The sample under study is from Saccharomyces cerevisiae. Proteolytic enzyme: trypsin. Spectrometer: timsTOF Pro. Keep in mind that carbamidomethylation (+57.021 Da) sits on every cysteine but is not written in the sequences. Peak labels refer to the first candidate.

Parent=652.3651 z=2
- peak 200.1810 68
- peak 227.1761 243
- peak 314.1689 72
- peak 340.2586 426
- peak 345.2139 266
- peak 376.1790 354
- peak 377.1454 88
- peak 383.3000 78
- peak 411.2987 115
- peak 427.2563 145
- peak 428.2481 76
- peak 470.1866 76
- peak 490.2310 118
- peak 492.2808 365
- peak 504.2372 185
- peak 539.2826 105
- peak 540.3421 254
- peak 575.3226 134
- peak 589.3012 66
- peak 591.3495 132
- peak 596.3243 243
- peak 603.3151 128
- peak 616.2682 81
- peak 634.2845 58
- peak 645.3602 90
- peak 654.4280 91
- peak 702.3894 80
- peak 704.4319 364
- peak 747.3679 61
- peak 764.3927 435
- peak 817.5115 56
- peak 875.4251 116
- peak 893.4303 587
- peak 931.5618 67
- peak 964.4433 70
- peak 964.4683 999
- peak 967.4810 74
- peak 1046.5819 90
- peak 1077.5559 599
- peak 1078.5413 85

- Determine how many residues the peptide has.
  11 amino acid residues.

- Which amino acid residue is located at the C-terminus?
  Lysine [K].

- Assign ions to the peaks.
  y3 +NDK = 376.1790, y4 +Q = 504.2372, y6 +LF = 764.3927, y7 +E = 893.4303, y8 +A = 964.4683, y9 +I = 1077.5559, y9^2 = 539.2826, b2 +LL = 227.1761, b3 +I = 340.2586, b4 +A = 411.2987, b5 +E = 540.3421, y5-NH3 = 634.2845, y6-NH3 = 747.3679, y7-H2O = 875.4251, a4 = 383.3000, int(IAE) = 314.1689, int(LIAE) = 427.2563

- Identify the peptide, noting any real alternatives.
  LLIAELFQNDK
Confidence: high
Other candidates: none close

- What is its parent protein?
  Protein DOP1 (DOP1, Q03921), residues 1411 to 1421.